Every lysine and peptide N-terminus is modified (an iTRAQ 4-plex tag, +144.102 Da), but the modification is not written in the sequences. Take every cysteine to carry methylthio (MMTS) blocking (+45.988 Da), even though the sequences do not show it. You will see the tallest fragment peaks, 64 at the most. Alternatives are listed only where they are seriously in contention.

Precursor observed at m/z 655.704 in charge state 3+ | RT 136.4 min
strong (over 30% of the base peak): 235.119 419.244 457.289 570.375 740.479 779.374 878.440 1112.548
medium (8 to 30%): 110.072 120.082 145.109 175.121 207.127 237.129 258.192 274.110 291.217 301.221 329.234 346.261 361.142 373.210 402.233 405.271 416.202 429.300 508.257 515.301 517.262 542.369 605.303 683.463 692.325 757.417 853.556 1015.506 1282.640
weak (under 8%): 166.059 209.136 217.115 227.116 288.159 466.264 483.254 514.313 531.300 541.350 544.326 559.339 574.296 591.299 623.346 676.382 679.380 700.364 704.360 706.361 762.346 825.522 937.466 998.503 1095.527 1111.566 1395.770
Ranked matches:
  LAQLIGLPHVSTGDMLR [99%]
Elemental formula: C84[13C]3H149N24[15N]O24S
Share of listed intensity explained: 65%
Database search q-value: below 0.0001
Protein: Adenylate kinase (adk, B7J488)
Position in protein: 22-38
Organism: Acidithiobacillus ferrooxidans
Observed mass: 1964.090 Da
Fragment matches:
imm H	110.072
intact tag	145.109
y1	175.121
internal PH	235.119
b1	258.192
b2	329.234
y3	419.244
a3	429.300
b3	457.289
y9++	508.257
b4	570.375
y5	591.299
b5	683.463
b6	740.479
y7-NH3	762.346
y7	779.374
b7	853.556
y8	878.440
y9	1015.506
y10-NH3	1095.527
y10	1112.548
y12	1282.640

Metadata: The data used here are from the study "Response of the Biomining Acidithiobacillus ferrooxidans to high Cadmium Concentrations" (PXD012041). The sample analysed here came from Acidithiobacillus ferrooxidans ATCC 53993. Enzymatic digestion was performed using trypsin. For these measurements the instrument was TripleTOF 5600.